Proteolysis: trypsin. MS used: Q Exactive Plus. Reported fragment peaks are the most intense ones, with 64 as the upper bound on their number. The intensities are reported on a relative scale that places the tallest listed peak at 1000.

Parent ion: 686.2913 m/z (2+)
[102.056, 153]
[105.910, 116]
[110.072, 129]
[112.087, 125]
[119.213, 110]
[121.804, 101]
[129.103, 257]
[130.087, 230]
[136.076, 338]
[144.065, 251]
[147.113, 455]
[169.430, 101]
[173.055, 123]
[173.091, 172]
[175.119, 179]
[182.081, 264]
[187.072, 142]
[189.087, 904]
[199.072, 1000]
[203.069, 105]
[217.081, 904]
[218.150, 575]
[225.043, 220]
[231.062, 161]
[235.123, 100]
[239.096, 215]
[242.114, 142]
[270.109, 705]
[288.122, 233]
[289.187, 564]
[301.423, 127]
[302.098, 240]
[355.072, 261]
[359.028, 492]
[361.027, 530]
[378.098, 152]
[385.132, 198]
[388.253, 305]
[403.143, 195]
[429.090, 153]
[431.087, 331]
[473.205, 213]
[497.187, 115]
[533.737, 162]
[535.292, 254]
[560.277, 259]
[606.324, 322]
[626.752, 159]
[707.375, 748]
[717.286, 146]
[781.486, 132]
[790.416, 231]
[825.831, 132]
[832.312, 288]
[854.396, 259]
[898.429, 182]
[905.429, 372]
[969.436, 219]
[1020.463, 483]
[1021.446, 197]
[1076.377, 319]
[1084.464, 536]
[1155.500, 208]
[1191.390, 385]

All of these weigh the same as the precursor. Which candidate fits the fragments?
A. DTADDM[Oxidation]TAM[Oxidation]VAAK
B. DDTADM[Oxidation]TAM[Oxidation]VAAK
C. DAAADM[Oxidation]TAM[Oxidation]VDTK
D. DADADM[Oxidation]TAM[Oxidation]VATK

(A)
Matches among the b and y ions: 13 for A, 11 for B, 2 for C and 3 for D.

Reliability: 99%
Fragment ions: 199.072: b2-H2O; 189.087: a2; 217.081: b2; 707.375: y7; 270.109: b3-H2O; 218.150: y2; 289.187: y3; 1084.464: y10; 1020.463: y10-CH4SO; 147.113: y1; 606.324: y6; 388.253: y4; 129.103: y1-H2O; 535.292: y5; 302.098: int(ADD); 288.122: b3; 790.416: y8-CH4SO; 130.087: y1-NH3; 969.436: y9; 1155.500: y11; 385.132: b4-H2O; 403.143: b4; 173.091: int(TA); 533.737: y10-H2O 2+; 231.062: int(DD); 378.098: int(DDM[Oxidation]); 187.072: int(AD)